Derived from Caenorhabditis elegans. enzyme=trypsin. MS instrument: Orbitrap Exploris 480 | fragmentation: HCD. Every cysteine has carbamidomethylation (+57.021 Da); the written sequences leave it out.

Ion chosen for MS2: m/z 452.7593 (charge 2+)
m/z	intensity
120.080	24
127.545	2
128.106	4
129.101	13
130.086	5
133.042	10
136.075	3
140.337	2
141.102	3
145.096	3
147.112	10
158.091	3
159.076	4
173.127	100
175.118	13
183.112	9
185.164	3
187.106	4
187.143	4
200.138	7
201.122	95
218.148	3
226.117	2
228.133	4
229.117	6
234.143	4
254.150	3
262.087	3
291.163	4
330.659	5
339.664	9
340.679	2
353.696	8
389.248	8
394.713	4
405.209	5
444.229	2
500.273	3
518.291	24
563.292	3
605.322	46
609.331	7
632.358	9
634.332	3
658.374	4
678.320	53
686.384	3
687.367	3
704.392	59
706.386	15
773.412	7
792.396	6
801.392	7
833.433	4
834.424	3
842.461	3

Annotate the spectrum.
173.127: a2, 201.122: b2, 704.392: y7, 605.322: y6, 518.291: y5, 129.101: y1-H2O, 147.112: y1, 183.112: b2-H2O, 200.138: int. LN-CO, 130.086: y1-NH3, 405.209: y4, 187.106: int. VS, 228.133: int. LN, 234.143: y2, 291.163: y3, 687.367: y7-NH3, 686.384: y7-H2O

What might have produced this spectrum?
  SLVSLNGSK: 0.99

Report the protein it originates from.
Kinetochore protein ndc-80 (ndc-80, Q17635), residues 67 to 75.